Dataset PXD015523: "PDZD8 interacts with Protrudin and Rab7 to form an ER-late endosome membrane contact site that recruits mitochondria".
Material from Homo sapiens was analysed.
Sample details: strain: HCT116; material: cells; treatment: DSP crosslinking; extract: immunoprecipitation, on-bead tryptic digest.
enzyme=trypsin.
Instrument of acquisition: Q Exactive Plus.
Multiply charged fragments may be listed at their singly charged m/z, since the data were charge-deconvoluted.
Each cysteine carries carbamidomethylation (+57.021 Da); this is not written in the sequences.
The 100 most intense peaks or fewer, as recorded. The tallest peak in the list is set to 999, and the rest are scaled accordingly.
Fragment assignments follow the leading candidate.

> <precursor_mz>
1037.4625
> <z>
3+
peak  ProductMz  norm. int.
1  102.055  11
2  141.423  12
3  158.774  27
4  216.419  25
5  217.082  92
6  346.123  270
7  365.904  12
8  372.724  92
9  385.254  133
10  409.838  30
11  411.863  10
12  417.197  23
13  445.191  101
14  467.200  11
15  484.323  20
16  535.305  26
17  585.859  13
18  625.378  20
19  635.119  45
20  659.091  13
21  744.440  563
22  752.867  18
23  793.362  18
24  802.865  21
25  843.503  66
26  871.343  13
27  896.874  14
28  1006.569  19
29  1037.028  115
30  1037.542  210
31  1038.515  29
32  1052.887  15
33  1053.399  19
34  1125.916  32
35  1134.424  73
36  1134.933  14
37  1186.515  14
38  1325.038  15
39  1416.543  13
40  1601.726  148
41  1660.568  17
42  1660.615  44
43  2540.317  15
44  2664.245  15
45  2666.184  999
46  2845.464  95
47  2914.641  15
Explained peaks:
385.254,y3+ +PLR
484.323,y4+ +V
744.440,y6+ +PY
372.724,y6++
843.503,y7+ +V
1006.569,y8+ +Y
2666.184,y24+
217.082,b2+ +TD
346.123,b3+ +E
445.191,b4+ +V
1186.515,b12+
1052.887,b20++
1134.424,b21++ +Y
1125.916,b21-NH3++
417.197,a4+
102.055,imm. E
1134.933,b21++ 13C
Top hit: TDEVPAGGSRSEAEDEDDEDYVPYVPLR
Confidence: 0.90
Modifications: none
Intensity explained: 70%
Backbone bonds with an ion: 9 of 27
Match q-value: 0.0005
Protein: Probable ATP-dependent RNA helicase DDX41 (DDX41, Q9UJV9)
Residues: 13-40
Protein's organism: Homo sapiens
Neutral mass: 3109.366 Da
Order taken from the database: T1-D2, P5-E12, A13-D20, P23-Y24, P26-R28